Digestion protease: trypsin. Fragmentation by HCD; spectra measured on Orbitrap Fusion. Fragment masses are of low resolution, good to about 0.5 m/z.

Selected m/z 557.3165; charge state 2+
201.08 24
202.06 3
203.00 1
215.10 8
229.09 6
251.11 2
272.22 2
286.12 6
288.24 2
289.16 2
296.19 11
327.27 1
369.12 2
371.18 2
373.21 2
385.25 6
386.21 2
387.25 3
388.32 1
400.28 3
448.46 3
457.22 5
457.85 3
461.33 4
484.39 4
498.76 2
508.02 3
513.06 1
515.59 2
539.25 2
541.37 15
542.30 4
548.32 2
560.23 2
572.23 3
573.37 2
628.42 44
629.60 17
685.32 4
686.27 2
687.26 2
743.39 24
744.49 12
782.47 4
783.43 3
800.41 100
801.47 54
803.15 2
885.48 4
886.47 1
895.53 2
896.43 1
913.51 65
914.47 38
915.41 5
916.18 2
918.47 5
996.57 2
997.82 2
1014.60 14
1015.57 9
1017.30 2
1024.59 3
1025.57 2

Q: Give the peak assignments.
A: {"b2": 201.08, "a3": 286.12, "b3-H2O": 296.19, "b4": 385.25, "b4 iso1": 386.21, "y8++": 457.22, "b5": 541.37, "b5 iso1": 542.30, "b6": 628.42, "b6 iso1": 629.60, "y7-H2O": 782.47, "y7": 800.41, "y7 iso1": 801.47, "y8": 913.51, "y8 iso1": 914.47}

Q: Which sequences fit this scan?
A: SLLARSPELQ [firm]

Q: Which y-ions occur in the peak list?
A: y7 and y8.

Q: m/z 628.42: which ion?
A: For m/z 628.42, the assignment is b6: the first 6 residues (SLLARS), charge 1+.

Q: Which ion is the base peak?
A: m/z 800.41, ion y7, the last 7 residues (ARSPELQ), charge 1+.